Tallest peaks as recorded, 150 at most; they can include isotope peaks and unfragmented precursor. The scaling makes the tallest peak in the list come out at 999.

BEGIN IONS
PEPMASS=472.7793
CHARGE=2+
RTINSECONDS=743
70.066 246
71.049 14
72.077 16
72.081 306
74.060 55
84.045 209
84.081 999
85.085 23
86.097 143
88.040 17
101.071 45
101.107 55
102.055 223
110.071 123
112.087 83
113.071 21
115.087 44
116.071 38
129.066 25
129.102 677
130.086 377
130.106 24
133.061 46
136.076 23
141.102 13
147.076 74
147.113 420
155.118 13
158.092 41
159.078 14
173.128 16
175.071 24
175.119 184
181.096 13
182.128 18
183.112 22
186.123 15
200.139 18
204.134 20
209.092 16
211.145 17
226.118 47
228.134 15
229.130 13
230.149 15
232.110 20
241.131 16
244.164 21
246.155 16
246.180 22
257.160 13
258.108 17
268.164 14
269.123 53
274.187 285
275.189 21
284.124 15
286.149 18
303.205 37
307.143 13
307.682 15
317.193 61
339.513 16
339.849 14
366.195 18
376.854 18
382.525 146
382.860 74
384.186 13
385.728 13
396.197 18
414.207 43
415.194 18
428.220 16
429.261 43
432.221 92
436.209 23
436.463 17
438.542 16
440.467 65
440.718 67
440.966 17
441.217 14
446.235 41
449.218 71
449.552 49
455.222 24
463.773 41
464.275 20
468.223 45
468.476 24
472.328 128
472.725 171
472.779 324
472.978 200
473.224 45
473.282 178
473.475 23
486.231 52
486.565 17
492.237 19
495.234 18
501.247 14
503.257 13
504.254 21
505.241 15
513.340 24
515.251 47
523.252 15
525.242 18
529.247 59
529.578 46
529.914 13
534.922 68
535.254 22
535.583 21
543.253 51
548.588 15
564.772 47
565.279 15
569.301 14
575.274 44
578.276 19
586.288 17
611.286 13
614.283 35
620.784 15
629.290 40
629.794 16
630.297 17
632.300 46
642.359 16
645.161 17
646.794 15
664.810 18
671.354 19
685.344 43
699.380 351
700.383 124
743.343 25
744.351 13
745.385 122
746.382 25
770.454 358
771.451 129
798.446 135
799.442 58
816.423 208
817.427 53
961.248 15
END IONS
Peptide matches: {"SSTRPLGVK": "98%"}
Modified residues: none | Formula: C40H73N13O13 | Calculated mass: 943.5451 Da | Matched intensity: 53% | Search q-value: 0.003 | Protein: ABI2 (MEDL_44648, A0A8S3TDQ9) | Location: 117-125 | Residues the ladder does not order: T3-R4, P5-L6
Peak annotations: [(70.066, "imm. P"), (72.081, "imm. V"), (74.060, "imm. T"), (84.081, "imm. K-NH3"), (85.085, "imm. K-NH3 isotope"), (86.097, "imm. L/I"), (101.107, "imm. K"), (112.087, "imm. R-NH3"), (129.102, "y1-H2O"), (130.086, "y1-NH3"), (130.106, "y1-H2O isotope"), (147.076, "a2"), (147.113, "y1"), (175.071, "b2"), (246.180, "y2"), (258.108, "b3-H2O"), (268.164, "int(PLG)"), (303.205, "y3"), (414.207, "b4-H2O"), (415.194, "b4-NH3"), (429.261, "y8²⁺"), (432.221, "b4"), (463.773, "p-H2O²⁺"), (464.275, "p-H2O²⁺ isotope"), (472.779, "p²⁺"), (473.282, "p²⁺ isotope"), (513.340, "y5"), (642.359, "b6"), (699.380, "b7"), (700.383, "b7 isotope"), (770.454, "a8"), (771.451, "a8 isotope"), (798.446, "b8")]

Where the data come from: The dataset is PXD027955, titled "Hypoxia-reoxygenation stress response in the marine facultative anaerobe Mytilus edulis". The sample was obtained from Mytilus edulis. Experimental condition: material: digestive gland mitochondria; extract: phosphoprotein enrichment; treatment: hypoxia-reoxygenation (10 min anoxia, 15 min reoxygenation). The proteins were cleaved with trypsin. MS used: Q Exactive.